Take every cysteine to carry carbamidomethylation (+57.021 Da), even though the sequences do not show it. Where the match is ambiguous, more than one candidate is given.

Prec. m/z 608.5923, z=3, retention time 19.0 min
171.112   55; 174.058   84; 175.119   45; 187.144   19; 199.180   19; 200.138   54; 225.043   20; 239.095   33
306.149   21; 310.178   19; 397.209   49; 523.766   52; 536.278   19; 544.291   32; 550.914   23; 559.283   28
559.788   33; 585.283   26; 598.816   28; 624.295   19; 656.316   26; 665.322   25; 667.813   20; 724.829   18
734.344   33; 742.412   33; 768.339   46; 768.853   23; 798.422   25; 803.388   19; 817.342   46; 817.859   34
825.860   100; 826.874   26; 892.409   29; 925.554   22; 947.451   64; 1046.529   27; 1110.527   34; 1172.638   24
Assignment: [Acetyl]-MDSNSHYEGNHISYK (confidence 0.99)
Chemical formula: C77H110N22O28S
Backbone bonds with an ion: 9 of 14
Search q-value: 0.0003
Protein: Protein PHLOEM PROTEIN 2-LIKE A9-like (LOC104229409, A0A1U7X1J8)
Measured neutral mass: 1822.755 Da
Peaks accounted for:
171.112   55 <none>; 174.058   84 <b1>; 175.119   45 <none>; 187.144   19 <none>; 199.180   19 <none>; 200.138   54 <none>; 225.043   20 <none>; 239.095   33 <none>
306.149   21 <none>; 310.178   19 <y2>; 397.209   49 <y3>; 523.766   52 <none>; 536.278   19 <none>; 544.291   32 <none>; 550.914   23 <y14(3+)>; 559.283   28 <none>
559.788   33 <none>; 585.283   26 <none>; 598.816   28 <none>; 624.295   19 <y10(2+)>; 656.316   26 <none>; 665.322   25 <none>; 667.813   20 <y11(2+)>; 724.829   18 <y12(2+)>
734.344   33 <none>; 742.412   33 <none>; 768.339   46 <y13(2+)>; 768.853   23 <none>; 798.422   25 <none>; 803.388   19 <none>; 817.342   46 <y14-17(2+)>; 817.859   34 <none>
825.860   100 <y14(2+)>; 826.874   26 <none>; 892.409   29 <none>; 925.554   22 <none>; 947.451   64 <y8>; 1046.529   27 <none>; 1110.527   34 <y9>; 1172.638   24 <none>

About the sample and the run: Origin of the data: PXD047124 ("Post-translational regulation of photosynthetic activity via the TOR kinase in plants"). Derived from Nicotiana benthamiana. Recorded for this sample: material: leaf. Proteolysis was carried out with trypsin. For these measurements the instrument was Q Exactive and fragmentation was done by HCD.